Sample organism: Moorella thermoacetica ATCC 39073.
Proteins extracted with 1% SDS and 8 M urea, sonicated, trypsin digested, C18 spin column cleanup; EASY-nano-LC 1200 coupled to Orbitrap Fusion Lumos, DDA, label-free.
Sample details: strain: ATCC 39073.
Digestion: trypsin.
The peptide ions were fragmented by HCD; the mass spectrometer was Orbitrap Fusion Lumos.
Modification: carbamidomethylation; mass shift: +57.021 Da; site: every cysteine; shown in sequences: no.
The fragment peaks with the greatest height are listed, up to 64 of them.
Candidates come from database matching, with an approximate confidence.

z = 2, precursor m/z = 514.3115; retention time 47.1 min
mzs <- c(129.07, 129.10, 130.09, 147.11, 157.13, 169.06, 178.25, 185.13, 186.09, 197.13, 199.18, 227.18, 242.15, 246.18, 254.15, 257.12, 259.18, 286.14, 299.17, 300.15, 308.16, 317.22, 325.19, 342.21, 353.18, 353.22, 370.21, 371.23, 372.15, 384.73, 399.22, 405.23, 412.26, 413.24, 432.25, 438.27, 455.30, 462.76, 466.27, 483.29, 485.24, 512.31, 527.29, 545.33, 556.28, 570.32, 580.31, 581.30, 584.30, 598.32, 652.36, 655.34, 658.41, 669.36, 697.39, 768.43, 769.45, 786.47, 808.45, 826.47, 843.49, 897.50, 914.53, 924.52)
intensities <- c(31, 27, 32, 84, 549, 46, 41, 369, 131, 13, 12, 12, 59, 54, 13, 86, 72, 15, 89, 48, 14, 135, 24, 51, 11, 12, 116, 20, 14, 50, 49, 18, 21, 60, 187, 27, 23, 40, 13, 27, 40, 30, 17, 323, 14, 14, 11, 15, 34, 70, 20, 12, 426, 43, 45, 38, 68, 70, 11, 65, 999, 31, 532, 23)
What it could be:
1) LAGQIIDAVK	99%
Modified residues: none; Formula: C46H82N12O14; Monoisotopic mass: 1026.6073 Da; Precursor mass error: +1.1 ppm; Bond coverage: 9 of 9; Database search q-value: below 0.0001; Residues whose order the peaks leave open: none
Explained peaks: 129.07: internal AG, 129.10: y1-18, 130.09: y1-17, 147.11: y1, 157.13: a2, 185.13: b2, 186.09: internal GQ, 199.18: internal II-28, 227.18: internal II, 242.15: b3, 246.18: y2, 257.12: internal AGQ, 286.14: internal DAV, 299.17: internal GQI, 300.15: internal IDA, 317.22: y3, 353.18: b4-17, 370.21: b4, 384.73: y7-18^2+, 399.22: internal IDAV, 412.26: internal GQII, 413.24: internal IIDA, 432.25: y4, 455.30: a5, 466.27: b5-17, 483.29: b5, 545.33: y5, 658.41: y6, 769.45: y7-17, 786.47: y7, 826.47: y8-17, 843.49: y8, 897.50: y9-17, 914.53: y9